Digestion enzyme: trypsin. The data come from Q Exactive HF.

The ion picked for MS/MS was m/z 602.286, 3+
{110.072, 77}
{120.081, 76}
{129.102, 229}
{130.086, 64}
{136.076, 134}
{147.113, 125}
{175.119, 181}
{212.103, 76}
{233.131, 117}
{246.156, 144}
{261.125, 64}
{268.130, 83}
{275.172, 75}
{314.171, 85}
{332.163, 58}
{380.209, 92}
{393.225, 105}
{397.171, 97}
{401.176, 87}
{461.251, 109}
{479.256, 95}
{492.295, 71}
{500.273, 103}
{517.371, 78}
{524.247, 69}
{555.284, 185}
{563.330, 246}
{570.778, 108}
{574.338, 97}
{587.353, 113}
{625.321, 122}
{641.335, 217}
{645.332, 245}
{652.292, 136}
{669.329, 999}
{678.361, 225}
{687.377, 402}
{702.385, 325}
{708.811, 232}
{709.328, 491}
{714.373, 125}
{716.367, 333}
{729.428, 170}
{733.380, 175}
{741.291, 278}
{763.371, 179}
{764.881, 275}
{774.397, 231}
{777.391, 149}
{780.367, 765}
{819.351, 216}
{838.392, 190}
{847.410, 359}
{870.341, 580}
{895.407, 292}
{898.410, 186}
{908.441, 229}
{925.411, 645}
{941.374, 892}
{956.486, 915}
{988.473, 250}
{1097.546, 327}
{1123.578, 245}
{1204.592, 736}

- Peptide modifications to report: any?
  Yes. On the peptide: carbamidomethylation on C10.

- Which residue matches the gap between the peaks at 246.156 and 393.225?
  For a gap of 147.069, the match is phenylalanine (F), with residue mass 147.068.

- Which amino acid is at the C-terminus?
  Arginine [R].

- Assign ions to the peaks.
  175.119 -> y1; 246.156 -> y2; 393.225 -> y3; 492.295 -> y4; 563.330 -> y5; 678.361 -> y6; 838.392 -> y7; 925.411 -> y8; 555.284 -> b5; 669.329 -> b6; 652.292 -> b6-NH3; 641.335 -> a6; 120.081 -> imm(F)

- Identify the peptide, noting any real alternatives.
  ATREPNPNSC[Carbamidomethyl]DAVFAR
Estimated probability: 99%

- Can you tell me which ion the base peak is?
  m/z 669.329 corresponds to b6, i.e. the first 6 residues (ATREPN), charge 1+.